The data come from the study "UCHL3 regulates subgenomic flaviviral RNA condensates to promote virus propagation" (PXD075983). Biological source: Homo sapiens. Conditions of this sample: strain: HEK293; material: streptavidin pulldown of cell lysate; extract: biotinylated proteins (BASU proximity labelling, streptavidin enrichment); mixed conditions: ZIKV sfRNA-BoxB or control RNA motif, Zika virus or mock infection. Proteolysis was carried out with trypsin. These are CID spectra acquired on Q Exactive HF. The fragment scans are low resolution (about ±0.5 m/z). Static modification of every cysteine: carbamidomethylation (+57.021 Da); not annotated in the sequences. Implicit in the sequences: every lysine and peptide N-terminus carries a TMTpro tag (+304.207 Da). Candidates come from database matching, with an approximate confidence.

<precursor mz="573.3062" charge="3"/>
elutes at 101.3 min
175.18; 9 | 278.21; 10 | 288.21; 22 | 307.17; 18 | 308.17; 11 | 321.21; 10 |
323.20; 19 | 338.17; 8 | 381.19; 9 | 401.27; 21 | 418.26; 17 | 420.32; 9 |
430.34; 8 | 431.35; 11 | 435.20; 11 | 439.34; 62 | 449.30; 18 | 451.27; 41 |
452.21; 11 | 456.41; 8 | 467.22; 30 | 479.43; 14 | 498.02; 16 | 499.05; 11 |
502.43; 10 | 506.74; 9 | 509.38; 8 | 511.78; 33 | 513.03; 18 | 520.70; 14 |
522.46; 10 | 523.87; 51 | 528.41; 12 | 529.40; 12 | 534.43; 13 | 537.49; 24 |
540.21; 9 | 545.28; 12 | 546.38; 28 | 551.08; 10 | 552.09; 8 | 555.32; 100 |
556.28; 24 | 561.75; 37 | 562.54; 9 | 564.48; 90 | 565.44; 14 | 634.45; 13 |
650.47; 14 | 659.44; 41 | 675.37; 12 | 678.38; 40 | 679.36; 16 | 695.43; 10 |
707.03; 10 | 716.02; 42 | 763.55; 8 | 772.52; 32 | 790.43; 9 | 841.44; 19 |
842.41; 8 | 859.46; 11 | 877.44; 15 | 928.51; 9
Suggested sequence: LQEDSYNYLIR - very high
Bonds covered: 10 of 10 | From protein: TAF5-like RNA polymerase II p300/CBP-associated factor-associated factor 65 kDa subunit 5L (TAF5L, O75529) | Location: 167-177 | Organism: Homo sapiens | Measured neutral mass: 1716.897 Da
What each peak is:
y1 175.18
y2 288.21
y3 401.27
y4 564.48
y5 678.38
y6 841.44
y7 928.51
y8^2 522.46
b1 418.26
b2 546.38
b3 675.37
b4 790.43
b5 877.44
b5^2 439.34
b6^2 520.70
b8^2 659.44
b9^2 716.02
b10^2 772.52
b5-H2O 859.46
b5-H2O^2 430.34
b6-H2O^2 511.78
b9-H2O^2 707.03
b10-H2O^2 763.55
y4 13C 565.44
y5 13C 679.36
y6 13C 842.41